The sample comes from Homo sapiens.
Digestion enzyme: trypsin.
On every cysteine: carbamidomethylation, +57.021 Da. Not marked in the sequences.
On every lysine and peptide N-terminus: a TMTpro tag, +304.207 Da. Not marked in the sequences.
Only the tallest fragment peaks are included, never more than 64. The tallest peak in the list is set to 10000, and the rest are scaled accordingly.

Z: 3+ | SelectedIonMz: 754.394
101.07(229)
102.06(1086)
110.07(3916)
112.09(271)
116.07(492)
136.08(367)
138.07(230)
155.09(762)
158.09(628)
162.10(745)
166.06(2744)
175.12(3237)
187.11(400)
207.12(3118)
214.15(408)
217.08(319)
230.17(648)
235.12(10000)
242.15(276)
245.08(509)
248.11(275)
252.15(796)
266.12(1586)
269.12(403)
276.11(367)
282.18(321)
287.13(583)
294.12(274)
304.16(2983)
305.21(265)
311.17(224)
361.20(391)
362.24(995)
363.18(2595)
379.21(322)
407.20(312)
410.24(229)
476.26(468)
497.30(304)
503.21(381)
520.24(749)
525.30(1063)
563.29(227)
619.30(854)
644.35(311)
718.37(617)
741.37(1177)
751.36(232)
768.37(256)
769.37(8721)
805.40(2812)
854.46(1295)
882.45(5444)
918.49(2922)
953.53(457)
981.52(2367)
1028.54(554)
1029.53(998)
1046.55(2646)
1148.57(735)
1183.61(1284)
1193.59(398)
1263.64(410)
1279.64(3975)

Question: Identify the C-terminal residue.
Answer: R (arginine).

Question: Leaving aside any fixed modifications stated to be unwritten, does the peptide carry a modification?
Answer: No reportable modification.

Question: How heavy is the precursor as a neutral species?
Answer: Evaluating 3 × (m/z − 1.00728) gives 2260.160 Da.

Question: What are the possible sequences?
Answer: GYDELVPHQISVVSEER 0.99

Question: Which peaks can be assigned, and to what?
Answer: internal PH 235.12; b4 769.37; b5 882.45; immonium H 110.07; y1 175.12; internal PH-CO 207.12; y2 304.16; y8 918.49; y7 805.40; y9 1046.55; internal PHQ 363.18; b6 981.52; internal HQ 266.12; a5 854.46; y10 1183.61; a4 741.37; immonium E 102.06; b2 525.30; y9-NH3 1029.53; b1 362.24; y5 619.30; y4 520.24; y1-NH3 158.09; y6 718.37; y2-NH3 287.13; y9-H2O 1028.54; internal DE 245.08; internal PHQI 476.26; a6 953.53; internal QI-CO 214.15; internal SV 187.11; y4-NH3 503.21; immonium Y 136.08; internal HQI 379.21; internal SE 217.08; a2 497.30; internal QI 242.15; immonium R-NH3 112.09; whole tag 305.21; b4-H2O 751.36; immonium Q 101.07; internal PHQIS 563.29

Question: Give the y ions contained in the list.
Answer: y1, y2, y4, y5, y6, y7, y8, y9 and y10.

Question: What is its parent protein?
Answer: Glycogen debranching enzyme (AGL, P35573), residues 659 to 675.

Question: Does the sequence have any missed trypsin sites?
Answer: None present.

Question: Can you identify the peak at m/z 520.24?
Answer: You are looking at y4 at m/z 520.24, which corresponds to the last 4 residues (SEER), charge 1+.